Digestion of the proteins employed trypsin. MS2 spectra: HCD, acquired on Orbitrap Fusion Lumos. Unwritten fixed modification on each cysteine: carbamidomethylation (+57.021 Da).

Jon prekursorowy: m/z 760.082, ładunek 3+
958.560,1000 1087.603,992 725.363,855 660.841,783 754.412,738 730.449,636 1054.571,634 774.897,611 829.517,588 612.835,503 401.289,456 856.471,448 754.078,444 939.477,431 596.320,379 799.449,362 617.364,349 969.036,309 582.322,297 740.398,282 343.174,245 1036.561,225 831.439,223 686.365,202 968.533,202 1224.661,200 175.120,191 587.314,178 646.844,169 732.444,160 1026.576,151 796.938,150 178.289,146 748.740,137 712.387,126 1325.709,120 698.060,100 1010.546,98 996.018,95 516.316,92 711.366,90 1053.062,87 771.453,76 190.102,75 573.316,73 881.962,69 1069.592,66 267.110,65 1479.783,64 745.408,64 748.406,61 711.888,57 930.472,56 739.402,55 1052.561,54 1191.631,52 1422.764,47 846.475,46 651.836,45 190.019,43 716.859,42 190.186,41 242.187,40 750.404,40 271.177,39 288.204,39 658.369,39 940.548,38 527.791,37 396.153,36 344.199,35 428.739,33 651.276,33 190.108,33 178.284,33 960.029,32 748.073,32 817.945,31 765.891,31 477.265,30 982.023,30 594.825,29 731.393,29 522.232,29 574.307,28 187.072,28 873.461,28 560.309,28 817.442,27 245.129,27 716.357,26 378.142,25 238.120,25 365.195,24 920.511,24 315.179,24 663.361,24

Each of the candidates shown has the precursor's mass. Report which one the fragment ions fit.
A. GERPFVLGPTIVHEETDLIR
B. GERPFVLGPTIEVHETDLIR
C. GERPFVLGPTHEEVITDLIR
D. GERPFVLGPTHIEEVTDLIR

Result: C, GERPFVLGPTHEEVITDLIR. b and y ions matched: 30 for A, 30 for B, 39 for C and 33 for D.

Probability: 0.99
Ions assigned:
175.120  y1
187.072  b2
245.129  internal PF
267.110  internal HE
271.177  y2-17
288.204  y2
315.179  a3
343.174  b3
344.199  internal PFV
378.142  internal HEE-18
396.153  internal HEE
401.289  y3
428.739  b8^2
477.265  b9^2
516.316  y4
527.791  b10^2
587.314  b11-18^2
596.320  b11^2
612.835  y10^2
617.364  y5
651.836  b12-18^2
658.369  a6
660.841  b12^2
663.361  y11^2
686.365  b6
698.060  y18^3
711.888  y12^2
716.357  b13-18^2
716.859  b13-18^2 isotope
725.363  b13^2
730.449  y6
731.393  y13-18^2
740.398  y13^2
754.078  precursor-18^3
754.412  precursor-17^3
765.891  b14-18^2
771.453  a7
774.897  b14^2
796.938  y14^2
799.449  b7
829.517  y7
831.439  b15^2
846.475  y15^2
856.471  b8
881.962  b16^2
930.472  b17-18^2
939.477  b17^2
940.548  y8-18
958.560  y8
960.029  y17-17^2
968.533  y17^2
969.036  y17^2 isotope
996.018  b18^2
1026.576  a10
1036.561  b10-18
1052.561  b19^2
1053.062  b19^2 isotope
1054.571  b10
1069.592  y9-18
1087.603  y9
1191.631  b11
1224.661  y10
1325.709  y11
1422.764  y12
1479.783  y13